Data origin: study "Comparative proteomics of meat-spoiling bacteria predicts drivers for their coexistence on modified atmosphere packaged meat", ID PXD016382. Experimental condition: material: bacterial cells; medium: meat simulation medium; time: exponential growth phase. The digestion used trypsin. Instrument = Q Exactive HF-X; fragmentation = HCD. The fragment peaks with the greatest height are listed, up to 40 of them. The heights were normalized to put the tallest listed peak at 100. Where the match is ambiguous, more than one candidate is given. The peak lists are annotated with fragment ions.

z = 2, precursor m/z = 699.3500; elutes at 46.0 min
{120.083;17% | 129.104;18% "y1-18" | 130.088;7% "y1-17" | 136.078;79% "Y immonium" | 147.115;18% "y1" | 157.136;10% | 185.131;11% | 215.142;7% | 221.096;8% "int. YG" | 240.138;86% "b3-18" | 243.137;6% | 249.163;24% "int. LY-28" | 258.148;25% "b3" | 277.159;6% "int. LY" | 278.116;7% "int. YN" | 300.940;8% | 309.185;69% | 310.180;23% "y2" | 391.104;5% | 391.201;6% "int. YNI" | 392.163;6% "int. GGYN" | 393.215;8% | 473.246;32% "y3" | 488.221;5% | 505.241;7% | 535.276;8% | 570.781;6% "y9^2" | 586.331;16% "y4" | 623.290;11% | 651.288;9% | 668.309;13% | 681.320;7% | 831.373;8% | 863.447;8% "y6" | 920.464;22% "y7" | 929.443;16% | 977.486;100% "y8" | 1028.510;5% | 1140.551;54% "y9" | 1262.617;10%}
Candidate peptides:
- GSLYGGYNIYYK - near certain
Chemical formula: C67H92N14O19 | Calculated mass: 1396.6663 Da | Mass error: +13.7 ppm | Matched intensity: 70% | Bond coverage: 8 of 11 | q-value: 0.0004 | Neutral mass: 1396.685 Da | Stretches of unproven order: G1-L3, Y7-N8